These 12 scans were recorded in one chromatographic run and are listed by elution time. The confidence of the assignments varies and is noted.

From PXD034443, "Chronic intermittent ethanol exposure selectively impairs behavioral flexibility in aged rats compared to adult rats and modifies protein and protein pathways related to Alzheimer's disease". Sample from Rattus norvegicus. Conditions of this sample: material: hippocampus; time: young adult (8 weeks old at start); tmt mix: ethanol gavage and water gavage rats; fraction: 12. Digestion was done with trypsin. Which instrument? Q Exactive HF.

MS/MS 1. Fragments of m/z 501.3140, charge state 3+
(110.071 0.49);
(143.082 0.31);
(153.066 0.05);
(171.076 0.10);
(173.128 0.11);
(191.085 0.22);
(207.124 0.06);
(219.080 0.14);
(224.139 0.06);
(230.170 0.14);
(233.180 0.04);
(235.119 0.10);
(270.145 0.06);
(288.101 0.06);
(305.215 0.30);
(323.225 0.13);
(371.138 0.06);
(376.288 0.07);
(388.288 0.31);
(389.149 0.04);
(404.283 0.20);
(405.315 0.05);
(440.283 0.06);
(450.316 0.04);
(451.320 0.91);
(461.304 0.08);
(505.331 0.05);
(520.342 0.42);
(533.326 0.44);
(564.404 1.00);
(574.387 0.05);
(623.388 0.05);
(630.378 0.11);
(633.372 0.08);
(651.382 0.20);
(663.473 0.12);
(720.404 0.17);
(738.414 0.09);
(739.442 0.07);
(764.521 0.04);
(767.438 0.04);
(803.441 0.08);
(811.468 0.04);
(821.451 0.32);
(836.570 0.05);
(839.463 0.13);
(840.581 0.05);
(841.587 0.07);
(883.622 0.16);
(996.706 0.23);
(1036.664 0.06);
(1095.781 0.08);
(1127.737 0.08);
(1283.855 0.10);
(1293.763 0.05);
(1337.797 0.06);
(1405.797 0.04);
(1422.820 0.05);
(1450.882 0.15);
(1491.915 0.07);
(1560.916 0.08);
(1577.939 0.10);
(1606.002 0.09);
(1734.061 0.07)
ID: K(tmtpro)SMSTVIK(tmtpro) (0.45); K(tmtpro)SMSTVLK(tmtpro) (0.45)
I/L variants: identical fragment masses.
Fragment assignments for the leading candidate: 305.215 (tag ion), 405.315 (a1), 451.320 (y1), 520.342 (b2), 564.404 (y2), 623.388 (a3), 633.372 (b3-H2O), 651.382 (b3), 663.473 (y3), 720.404 (b4-H2O), 738.414 (b4), 764.521 (y4), 811.468 (a5), 821.451 (b5-H2O), 839.463 (b5)

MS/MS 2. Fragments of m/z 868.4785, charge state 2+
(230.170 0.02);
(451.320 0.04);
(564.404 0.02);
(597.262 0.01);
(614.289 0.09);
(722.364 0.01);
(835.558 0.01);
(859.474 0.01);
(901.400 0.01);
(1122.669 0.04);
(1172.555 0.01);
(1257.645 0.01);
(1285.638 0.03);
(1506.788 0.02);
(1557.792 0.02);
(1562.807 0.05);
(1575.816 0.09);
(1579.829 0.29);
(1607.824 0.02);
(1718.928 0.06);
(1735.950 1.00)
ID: RDVAGDASESALLK(tmtpro) (0.90)
Precursor mass error: -0.7 ppm | Bonds covered: 4 of 13 | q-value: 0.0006 | Taxon: Rattus norvegicus
Fragment assignments: 451.320 (y1), 564.404 (y2), 597.262 (b6-NH3), 614.289 (b6), 835.558 (y5), 859.474 (p-H2O^2), 901.400 (b9), 1122.669 (y8), 1172.555 (b12), 1257.645 (a13), 1285.638 (b13), 1735.950 (p)

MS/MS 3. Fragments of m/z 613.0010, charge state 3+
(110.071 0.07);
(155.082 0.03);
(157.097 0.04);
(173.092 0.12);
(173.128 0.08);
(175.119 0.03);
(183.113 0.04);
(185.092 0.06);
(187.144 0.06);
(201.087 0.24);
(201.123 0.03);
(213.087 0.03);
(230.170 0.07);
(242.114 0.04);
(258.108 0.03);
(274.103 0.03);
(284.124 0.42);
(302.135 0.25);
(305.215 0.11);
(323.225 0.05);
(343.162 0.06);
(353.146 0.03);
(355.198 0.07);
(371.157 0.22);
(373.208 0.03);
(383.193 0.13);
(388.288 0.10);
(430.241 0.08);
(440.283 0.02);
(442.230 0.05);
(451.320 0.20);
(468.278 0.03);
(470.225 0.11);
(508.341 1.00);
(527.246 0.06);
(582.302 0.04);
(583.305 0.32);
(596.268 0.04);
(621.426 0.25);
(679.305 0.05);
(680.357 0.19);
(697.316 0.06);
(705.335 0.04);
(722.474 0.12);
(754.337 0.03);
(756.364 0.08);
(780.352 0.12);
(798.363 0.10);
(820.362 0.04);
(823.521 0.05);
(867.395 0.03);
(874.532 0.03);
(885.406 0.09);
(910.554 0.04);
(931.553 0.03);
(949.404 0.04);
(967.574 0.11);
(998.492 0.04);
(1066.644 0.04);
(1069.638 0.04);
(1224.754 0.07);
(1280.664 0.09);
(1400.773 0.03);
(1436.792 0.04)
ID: AETVPSGEVGSTTLGK(tmtpro) (0.99)
Precursor mass error: +0.6 ppm | Bonds covered: 11 of 15 | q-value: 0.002 | Taxon: Rattus norvegicus
Fragment assignments: 157.097 (int(VG)), 173.092 (a2), 173.128 (int(TV-CO)), 183.113 (int(TV-H2O)), 185.092 (int(PS)), 201.087 (b2), 201.123 (int(TV)), 242.114 (int(PSG)), 274.103 (int(SGE)), 284.124 (b3-H2O), 302.135 (b3), 305.215 (tag ion), 343.162 (int(GEVG)), 371.157 (int(PSGE)), 373.208 (int(TTLG)), 383.193 (b4-H2O), 451.320 (y1), 470.225 (int(PSGEV)), 508.341 (y2), 527.246 (int(PSGEVG)), 621.426 (y3), 722.474 (y4), 823.521 (y5), 910.554 (y6), 967.574 (y7), 1066.644 (y8), 1436.792 (y12)

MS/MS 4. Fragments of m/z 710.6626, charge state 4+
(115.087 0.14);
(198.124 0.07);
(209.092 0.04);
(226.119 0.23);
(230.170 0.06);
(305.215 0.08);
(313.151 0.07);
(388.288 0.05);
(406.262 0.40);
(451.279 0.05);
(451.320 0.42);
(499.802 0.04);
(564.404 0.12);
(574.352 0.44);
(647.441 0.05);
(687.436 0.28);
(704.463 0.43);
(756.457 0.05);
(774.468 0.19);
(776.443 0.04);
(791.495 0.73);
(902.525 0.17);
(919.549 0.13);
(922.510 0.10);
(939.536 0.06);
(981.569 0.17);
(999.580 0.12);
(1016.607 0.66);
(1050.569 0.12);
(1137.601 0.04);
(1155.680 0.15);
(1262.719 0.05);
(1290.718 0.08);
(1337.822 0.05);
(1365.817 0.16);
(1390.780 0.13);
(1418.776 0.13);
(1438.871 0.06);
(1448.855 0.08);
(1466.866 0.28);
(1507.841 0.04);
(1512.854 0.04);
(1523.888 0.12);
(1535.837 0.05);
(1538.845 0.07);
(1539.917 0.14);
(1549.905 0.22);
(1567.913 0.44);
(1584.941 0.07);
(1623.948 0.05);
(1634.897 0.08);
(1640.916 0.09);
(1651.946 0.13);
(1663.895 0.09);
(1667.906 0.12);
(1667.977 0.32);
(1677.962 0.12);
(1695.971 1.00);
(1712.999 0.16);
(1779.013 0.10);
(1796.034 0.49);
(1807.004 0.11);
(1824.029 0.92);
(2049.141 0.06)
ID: (tmtpro)-TPALSPQRPLTTQQPQSGT(-h2o)LK(tmtpro) (0.90)
Precursor mass error: +0.0 ppm | Bonds covered: 17 of 20 | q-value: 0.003 | Taxon: Rattus norvegicus
Fragment assignments: 198.124 (int(PQ-CO)), 226.119 (int(PQ)), 305.215 (tag ion), 313.151 (int(SPQ)), 406.262 (b1), 451.279 (y6-H2O^2), 451.320 (y1), 499.802 (y7-H2O^2), 564.404 (y2), 574.352 (b3), 647.441 (y3), 687.436 (b4), 704.463 (y4), 756.457 (b5-H2O), 774.468 (b5), 791.495 (y5), 902.525 (y6-NH3), 919.549 (y6), 981.569 (b7-H2O), 999.580 (b7), 1016.607 (y7), 1155.680 (b8), 1337.822 (a10), 1365.817 (b10), 1438.871 (a11), 1448.855 (b11-H2O), 1466.866 (b11), 1539.917 (a12), 1549.905 (b12-H2O), 1567.913 (b12), 1667.977 (a13), 1677.962 (b13-H2O), 1695.971 (b13), 1796.034 (a14), 1807.004 (b14-NH3), 1824.029 (b14), 2049.141 (b16)

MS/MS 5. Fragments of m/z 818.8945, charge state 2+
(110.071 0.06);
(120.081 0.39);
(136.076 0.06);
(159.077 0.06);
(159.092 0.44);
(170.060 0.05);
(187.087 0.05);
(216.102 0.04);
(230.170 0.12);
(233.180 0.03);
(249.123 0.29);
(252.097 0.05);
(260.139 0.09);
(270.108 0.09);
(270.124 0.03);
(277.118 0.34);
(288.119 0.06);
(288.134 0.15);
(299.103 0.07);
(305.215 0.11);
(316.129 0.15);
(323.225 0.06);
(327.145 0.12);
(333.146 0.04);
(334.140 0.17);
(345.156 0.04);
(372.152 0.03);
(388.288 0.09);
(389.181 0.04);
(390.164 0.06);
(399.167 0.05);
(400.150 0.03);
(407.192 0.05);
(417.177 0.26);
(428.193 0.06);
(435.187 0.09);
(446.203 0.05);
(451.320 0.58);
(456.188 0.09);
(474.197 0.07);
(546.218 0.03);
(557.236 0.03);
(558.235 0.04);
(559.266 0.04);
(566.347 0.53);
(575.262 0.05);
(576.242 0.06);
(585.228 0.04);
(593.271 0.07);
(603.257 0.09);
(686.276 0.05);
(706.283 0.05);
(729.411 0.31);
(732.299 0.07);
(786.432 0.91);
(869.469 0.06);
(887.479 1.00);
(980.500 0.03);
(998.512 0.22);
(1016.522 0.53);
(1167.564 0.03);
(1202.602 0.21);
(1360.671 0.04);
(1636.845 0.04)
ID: FEGTWETGYDK(tmtpro) (0.99)
Precursor mass error: +0.2 ppm | Bonds covered: 9 of 10 | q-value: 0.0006 | Taxon: Rattus norvegicus
Fragment assignments: 120.081 (immonium F), 136.076 (immonium Y), 159.077 (int(GT)), 159.092 (immonium W), 249.123 (a2), 260.139 (int(TW-CO)), 270.108 (int(EGT-H2O)), 270.124 (int(TW-H2O)), 277.118 (b2), 288.119 (int(EGT)), 288.134 (int(TW)), 305.215 (tag ion), 316.129 (b3-H2O), 327.145 (int(GTW-H2O)), 334.140 (b3), 345.156 (int(GTW)), 407.192 (a4), 417.177 (b4-H2O), 435.187 (b4), 451.320 (y1), 474.197 (int(EGTW)), 566.347 (y2), 603.257 (b5-H2O), 729.411 (y3), 732.299 (b6-H2O), 786.432 (y4), 869.469 (y5-H2O), 887.479 (y5), 998.512 (y6-H2O), 1016.522 (y6), 1202.602 (y7), 1360.671 (y9)

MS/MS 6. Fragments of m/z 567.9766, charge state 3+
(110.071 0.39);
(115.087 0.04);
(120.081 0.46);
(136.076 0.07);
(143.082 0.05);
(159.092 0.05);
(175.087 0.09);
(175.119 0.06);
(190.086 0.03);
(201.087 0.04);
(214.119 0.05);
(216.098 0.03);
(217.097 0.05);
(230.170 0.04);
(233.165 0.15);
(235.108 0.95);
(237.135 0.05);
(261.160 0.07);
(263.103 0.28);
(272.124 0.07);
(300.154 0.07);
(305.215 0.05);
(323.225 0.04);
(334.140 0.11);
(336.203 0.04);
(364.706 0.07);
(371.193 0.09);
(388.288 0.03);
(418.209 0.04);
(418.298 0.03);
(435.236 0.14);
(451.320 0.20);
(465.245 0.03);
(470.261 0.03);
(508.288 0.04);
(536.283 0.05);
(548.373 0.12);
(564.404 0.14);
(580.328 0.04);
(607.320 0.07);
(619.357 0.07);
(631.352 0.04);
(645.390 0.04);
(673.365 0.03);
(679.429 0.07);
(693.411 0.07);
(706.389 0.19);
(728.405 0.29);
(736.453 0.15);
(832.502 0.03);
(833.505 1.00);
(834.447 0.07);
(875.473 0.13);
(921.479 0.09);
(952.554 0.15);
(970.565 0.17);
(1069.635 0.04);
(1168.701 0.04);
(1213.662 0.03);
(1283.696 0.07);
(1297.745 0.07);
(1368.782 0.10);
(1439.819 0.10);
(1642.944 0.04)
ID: DFAAEVVHPGDLK(tmtpro) (0.99)
Precursor mass error: +1.3 ppm | Bonds covered: 11 of 12 | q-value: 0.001 | Taxon: Rattus norvegicus
Fragment assignments: 110.071 (immonium H), 115.087 (int(AA-CO)), 120.081 (immonium F), 143.082 (int(AA)), 201.087 (int(AE)), 235.108 (a2), 237.135 (int(VH)), 263.103 (b2), 272.124 (int(AAE)), 300.154 (int(AEV)), 305.215 (tag ion), 334.140 (b3), 336.203 (int(VVH)), 371.193 (int(AAEV)), 451.320 (y1), 465.245 (int(EVVH)), 564.404 (y2), 679.429 (y3), 736.453 (y4), 833.505 (y5), 952.554 (y6-H2O), 970.565 (y6), 1069.635 (y7), 1168.701 (y8), 1297.745 (y9), 1368.782 (y10), 1439.819 (y11)

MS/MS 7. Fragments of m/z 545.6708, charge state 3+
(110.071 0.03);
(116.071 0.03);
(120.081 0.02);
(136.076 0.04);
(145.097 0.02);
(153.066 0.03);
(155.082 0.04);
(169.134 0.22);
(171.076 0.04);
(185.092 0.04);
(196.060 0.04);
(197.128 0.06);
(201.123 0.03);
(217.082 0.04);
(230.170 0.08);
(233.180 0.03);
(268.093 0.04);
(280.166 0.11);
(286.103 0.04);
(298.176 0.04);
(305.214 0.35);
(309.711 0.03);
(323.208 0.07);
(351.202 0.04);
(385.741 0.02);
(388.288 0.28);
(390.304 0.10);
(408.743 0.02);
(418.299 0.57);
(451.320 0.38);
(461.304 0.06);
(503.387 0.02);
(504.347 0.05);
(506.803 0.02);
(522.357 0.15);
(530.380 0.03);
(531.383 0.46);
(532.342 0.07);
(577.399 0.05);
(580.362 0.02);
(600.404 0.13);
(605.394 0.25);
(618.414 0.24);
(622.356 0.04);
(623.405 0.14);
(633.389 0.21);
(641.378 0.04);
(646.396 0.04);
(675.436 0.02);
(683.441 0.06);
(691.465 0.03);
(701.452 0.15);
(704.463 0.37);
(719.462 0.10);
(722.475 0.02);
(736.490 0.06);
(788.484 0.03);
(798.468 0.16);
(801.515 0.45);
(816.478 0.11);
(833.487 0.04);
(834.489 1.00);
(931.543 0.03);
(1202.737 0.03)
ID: (tmtpro)-LLSTDPVT(-h2o)AK(tmtpro) (0.60); (tmtpro)-LLST(-h2o)DPVTAK(tmtpro) (0.10)
Positional isomers that this scan does not fully resolve.
Fragment assignments for the leading candidate: 155.082 (int(T(-h2o)A)), 169.134 (int(PV-CO)), 197.128 (int(PV)), 201.123 (int(LS)), 217.082 (int(TD)), 280.166 (int(PVT(-h2o))), 305.214 (tag ion), 351.202 (int(PVT(-h2o)A)), 390.304 (a1), 418.299 (b1), 451.320 (y1), 503.387 (a2), 504.347 (y2-H2O), 522.357 (y2), 531.383 (b2), 600.404 (b3-H2O), 605.394 (y3), 618.414 (b3), 691.465 (a4), 701.452 (b4-H2O), 704.463 (y4), 719.462 (b4), 801.515 (y5), 816.478 (b5-H2O), 834.489 (b5), 931.543 (b6)

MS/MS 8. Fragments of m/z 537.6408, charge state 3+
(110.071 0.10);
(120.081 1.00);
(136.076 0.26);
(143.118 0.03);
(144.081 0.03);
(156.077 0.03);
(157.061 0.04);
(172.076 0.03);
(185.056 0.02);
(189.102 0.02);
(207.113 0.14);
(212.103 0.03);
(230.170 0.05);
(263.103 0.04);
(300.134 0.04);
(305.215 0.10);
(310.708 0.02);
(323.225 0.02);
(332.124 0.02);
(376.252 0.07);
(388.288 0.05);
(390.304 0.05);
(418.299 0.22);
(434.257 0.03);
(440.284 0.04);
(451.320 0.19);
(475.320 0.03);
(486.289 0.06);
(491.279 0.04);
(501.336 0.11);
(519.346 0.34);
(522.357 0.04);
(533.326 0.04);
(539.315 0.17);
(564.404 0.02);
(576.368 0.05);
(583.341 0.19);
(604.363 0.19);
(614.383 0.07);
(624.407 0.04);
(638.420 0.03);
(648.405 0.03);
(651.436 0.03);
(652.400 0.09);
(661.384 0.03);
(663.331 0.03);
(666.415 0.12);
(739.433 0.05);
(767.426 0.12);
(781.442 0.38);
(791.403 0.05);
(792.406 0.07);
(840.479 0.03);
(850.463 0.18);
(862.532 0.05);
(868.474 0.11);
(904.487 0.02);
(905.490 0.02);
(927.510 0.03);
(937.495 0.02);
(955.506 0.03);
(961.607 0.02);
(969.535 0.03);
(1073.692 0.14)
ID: (tmtpro)-AYLES(-h2o)FYK(tmtpro) (0.65)
Fragment assignments: 120.081 (immonium F), 136.076 (immonium Y), 305.215 (tag ion), 376.252 (b1), 451.320 (y1), 539.315 (b2), 614.383 (y2), 624.407 (a3), 652.400 (b3), 781.442 (b4), 850.463 (b5)

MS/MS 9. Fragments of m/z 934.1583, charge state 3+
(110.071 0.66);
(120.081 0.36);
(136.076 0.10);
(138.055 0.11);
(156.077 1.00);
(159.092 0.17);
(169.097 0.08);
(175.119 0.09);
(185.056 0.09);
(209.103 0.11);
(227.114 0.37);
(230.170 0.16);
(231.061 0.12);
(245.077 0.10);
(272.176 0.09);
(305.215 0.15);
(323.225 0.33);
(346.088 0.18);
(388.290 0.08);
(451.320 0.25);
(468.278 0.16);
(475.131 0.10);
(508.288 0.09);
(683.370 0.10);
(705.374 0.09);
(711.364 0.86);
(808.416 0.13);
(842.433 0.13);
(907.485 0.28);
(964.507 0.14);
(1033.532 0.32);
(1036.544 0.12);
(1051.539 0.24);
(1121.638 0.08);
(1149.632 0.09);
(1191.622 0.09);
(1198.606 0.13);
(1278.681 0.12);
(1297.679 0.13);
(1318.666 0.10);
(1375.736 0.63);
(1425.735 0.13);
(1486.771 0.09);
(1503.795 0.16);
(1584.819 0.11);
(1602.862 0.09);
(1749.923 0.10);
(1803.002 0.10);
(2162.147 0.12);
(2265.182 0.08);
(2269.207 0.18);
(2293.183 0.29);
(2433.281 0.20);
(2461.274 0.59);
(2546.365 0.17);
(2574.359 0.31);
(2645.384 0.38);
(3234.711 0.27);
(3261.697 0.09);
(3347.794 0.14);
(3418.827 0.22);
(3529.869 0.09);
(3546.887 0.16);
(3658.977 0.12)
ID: (tmtpro)-YGGEPVGSFVQPC(cam)LRPLMPAIAH (0.99)
Precursor mass error: +0.2 ppm | Bonds covered: 15 of 22 | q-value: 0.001 | Taxon: Rattus norvegicus
Fragment assignments: 110.071 (immonium H), 120.081 (immonium F), 136.076 (immonium Y), 156.077 (y1), 169.097 (int(PA)), 209.103 (y2-H2O), 227.114 (y2), 305.215 (tag ion), 468.278 (b1), 508.288 (y5), 683.370 (a4), 711.364 (b4), 808.416 (b5), 907.485 (b6), 964.507 (b7), 1033.532 (b8-H2O), 1036.544 (y19-H2O^2), 1051.539 (b8), 1198.606 (b9), 1278.681 (y11), 1297.679 (b10), 1375.736 (y12), 1425.735 (b11), 1486.771 (y13-NH3), 1503.795 (y13), 1602.862 (y14), 1749.923 (y15), 2162.147 (b17), 2265.182 (a18), 2293.183 (b18), 2433.281 (a20), 2461.274 (b20), 2546.365 (a21), 2574.359 (b21), 2645.384 (b22)

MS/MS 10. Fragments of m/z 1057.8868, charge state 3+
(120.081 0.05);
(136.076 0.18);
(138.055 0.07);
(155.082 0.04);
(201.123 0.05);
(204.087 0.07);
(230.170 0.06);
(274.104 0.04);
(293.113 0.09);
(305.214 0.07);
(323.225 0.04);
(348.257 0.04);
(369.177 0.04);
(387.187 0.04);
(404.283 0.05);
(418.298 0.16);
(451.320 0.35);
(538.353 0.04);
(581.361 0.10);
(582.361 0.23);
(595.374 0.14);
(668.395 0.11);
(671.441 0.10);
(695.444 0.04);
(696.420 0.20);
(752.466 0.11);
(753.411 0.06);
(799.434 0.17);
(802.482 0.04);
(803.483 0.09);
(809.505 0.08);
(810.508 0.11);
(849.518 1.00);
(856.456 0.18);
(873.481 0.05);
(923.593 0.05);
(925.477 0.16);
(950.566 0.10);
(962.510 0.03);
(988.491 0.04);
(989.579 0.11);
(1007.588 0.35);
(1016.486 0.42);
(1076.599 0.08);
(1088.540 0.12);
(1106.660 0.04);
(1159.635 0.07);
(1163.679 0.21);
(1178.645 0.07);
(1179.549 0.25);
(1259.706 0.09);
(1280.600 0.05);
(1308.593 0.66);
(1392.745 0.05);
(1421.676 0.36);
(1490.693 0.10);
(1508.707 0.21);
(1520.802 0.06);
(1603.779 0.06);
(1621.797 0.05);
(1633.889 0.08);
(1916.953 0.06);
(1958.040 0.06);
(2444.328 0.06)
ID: (tmtpro)-LYSMGC(cam)YEISLGDTIGVGTPGLMK(tmtpro) selected as M+1 (0.99)
Bonds covered: 20 of 23 | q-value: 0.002 | Taxon: Rattus norvegicus
Fragment assignments: 136.076 (immonium Y), 155.082 (int(PG)), 201.123 (int(IS)), 274.104 (int(GDT)), 293.113 (int(YE)), 305.214 (tag ion), 387.187 (int(LGDT)), 418.298 (b1), 451.320 (y1), 581.361 (b2), 582.361 (y2), 668.395 (b3), 695.444 (y3), 752.466 (y4), 799.434 (b4), 849.518 (y5), 856.456 (b5), 950.566 (y6), 988.491 (a6), 989.579 (y7-H2O), 1007.588 (y7), 1016.486 (b6), 1106.660 (y8), 1163.679 (y9), 1179.549 (b7), 1280.600 (a8), 1308.593 (b8), 1421.676 (b9), 1490.693 (b10-H2O), 1508.707 (b10), 1603.779 (b11-H2O), 1621.797 (b11)

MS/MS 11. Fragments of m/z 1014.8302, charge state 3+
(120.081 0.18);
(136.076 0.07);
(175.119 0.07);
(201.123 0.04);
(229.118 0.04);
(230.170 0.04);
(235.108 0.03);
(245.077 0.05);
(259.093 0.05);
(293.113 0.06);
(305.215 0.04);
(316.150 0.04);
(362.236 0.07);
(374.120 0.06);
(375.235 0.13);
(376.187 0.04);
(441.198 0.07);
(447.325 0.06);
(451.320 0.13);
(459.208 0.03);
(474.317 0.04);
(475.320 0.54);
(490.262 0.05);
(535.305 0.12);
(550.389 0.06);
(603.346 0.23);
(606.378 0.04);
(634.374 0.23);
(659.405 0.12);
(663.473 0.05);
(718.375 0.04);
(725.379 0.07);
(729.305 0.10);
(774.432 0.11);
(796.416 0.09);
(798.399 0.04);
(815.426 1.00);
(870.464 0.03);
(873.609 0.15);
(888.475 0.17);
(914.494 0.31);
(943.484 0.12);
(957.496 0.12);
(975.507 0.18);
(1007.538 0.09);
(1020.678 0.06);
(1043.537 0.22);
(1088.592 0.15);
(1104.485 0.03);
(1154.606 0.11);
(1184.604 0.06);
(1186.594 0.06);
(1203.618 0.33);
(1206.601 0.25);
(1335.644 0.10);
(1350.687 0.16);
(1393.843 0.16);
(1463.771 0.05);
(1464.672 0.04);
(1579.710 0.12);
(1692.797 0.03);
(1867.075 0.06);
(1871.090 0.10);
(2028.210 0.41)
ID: (tmtpro)-GLPSN(deam)NSLDFLDEEYEVPDLDVTR (0.90); (tmtpro)-GLPSNN(deam)SLDFLDEEYEVPDLDVTR (0.05)
Positional isomers that this scan does not fully resolve.
Precursor mass error: +0.3 ppm | Bonds covered: 20 of 23 | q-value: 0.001 | Taxon: Rattus norvegicus
Fragment assignments for the leading candidate: 120.081 (immonium F), 136.076 (immonium Y), 175.119 (y1), 201.123 (int(SL)), 229.118 (int(LD)), 245.077 (int(DE)), 259.093 (int(EE)), 293.113 (int(EY)), 305.215 (tag ion), 316.150 (int(SLD)), 362.236 (b1), 374.120 (int(DEE)), 375.235 (y3), 376.187 (int(LDF)), 441.198 (int(EVPD)), 447.325 (a2), 475.320 (b2), 490.262 (y4), 603.346 (y5), 659.405 (b4), 718.375 (y6), 774.432 (b5), 798.399 (y7-NH3), 815.426 (y7), 870.464 (b6-H2O), 888.475 (b6), 914.494 (y8), 957.496 (b7-H2O), 975.507 (b7), 1043.537 (y9), 1088.592 (b8), 1186.594 (b9-NH3), 1203.618 (b9), 1206.601 (y10), 1335.644 (y11), 1350.687 (b10), 1463.771 (b11), 1579.710 (y13), 1692.797 (y14)

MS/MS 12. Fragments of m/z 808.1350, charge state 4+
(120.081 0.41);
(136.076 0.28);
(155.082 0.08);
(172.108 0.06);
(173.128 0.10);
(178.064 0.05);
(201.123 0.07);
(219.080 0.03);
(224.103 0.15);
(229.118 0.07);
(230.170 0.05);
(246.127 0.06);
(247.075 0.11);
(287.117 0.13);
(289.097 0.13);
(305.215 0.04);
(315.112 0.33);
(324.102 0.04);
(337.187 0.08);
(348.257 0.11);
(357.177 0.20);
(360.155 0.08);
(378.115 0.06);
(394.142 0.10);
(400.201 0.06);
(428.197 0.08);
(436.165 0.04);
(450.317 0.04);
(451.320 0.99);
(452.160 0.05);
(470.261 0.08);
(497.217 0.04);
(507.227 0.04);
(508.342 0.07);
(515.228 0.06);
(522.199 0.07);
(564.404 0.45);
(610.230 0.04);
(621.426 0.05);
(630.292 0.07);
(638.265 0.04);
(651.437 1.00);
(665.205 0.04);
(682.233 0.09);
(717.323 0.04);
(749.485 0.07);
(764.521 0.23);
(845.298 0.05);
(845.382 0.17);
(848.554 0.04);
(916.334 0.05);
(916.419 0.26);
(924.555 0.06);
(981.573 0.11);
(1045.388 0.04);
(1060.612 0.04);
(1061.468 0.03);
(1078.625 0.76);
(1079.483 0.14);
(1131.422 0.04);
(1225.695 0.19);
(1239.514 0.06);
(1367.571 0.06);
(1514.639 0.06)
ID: VEQLC(cam)SGAAYC(cam)QFMDMLFPGC(cam)ISLK(tmtpro) (0.99)
Precursor mass error: -0.1 ppm | Bonds covered: 19 of 24 | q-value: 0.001
Fragment assignments: 120.081 (immonium F), 136.076 (immonium Y), 155.082 (int(PG)), 201.123 (a2), 219.080 (int(MD-CO)), 229.118 (b2), 247.075 (int(MD)), 289.097 (int(C(cam)Q)), 305.215 (tag ion), 315.112 (int(PGC(cam))), 324.102 (int(YC(cam))), 357.177 (b3), 378.115 (int(MDM)), 394.142 (int(FMD)), 428.197 (int(PGC(cam)I)), 436.165 (int(C(cam)QF)), 451.320 (y1), 452.160 (int(YC(cam)Q)), 470.261 (b4), 507.227 (int(DMLF)), 515.228 (int(PGC(cam)IS)), 522.199 (int(QFMD)), 564.404 (y2), 630.292 (b5), 651.437 (y3), 717.323 (b6), 764.521 (y4), 845.382 (b8), 916.419 (b9), 924.555 (y5), 981.573 (y6), 1060.612 (y7-H2O), 1061.468 (b10-H2O), 1078.625 (y7), 1079.483 (b10), 1225.695 (y8), 1239.514 (b11), 1367.571 (b12), 1514.639 (b13)